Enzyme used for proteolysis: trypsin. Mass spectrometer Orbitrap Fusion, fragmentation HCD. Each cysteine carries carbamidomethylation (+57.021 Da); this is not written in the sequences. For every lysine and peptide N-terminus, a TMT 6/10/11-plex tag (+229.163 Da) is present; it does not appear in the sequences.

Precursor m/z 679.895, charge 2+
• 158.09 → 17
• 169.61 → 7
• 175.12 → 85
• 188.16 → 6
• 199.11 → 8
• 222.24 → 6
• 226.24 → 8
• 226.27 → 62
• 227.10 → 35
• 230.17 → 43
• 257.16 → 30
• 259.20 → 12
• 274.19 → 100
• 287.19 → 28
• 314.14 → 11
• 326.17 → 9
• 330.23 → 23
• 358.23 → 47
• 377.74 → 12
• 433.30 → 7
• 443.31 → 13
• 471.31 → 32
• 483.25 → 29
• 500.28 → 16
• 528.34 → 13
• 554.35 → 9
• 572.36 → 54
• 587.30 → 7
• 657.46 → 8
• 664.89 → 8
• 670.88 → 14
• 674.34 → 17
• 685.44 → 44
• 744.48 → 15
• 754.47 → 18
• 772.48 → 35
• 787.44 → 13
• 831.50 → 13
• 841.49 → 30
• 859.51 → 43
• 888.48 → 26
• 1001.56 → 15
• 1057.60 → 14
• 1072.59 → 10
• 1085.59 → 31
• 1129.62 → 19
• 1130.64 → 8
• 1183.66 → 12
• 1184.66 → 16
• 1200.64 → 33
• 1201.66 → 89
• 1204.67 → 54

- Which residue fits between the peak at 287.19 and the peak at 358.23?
  Observed difference: 71.04. Matching residue: alanine (A). Residue mass: 71.04.

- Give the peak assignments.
  158.09: y_1-NH3, 175.12: y_1, 199.11: int. PE-CO, 227.10: int. PE, 230.17: intact tag, 257.16: y_2-NH3, 259.20: a_1, 274.19: y_2, 287.19: b_1, 314.14: int. SPE, 326.17: int. PEV, 330.23: a_2, 358.23: b_2, 443.31: a_3, 471.31: b_3, 483.25: y_4-NH3, 500.28: y_4, 554.35: b_4-H2O, 572.36: b_4, 670.88: prec-H2O^2+, 674.34: y_6, 685.44: b_5, 744.48: a_6, 754.47: b_6-H2O, 772.48: b_6, 787.44: y_7, 841.49: b_7-H2O, 859.51: b_7, 888.48: y_8, 1001.56: y_9, 1057.60: a_9, 1072.59: y_10, 1085.59: b_9, 1184.66: b_10

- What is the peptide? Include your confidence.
  1. GALTLSSPEVR (99%)

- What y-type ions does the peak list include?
  y1, y2, y4, y6, y7, y8, y9 and y10.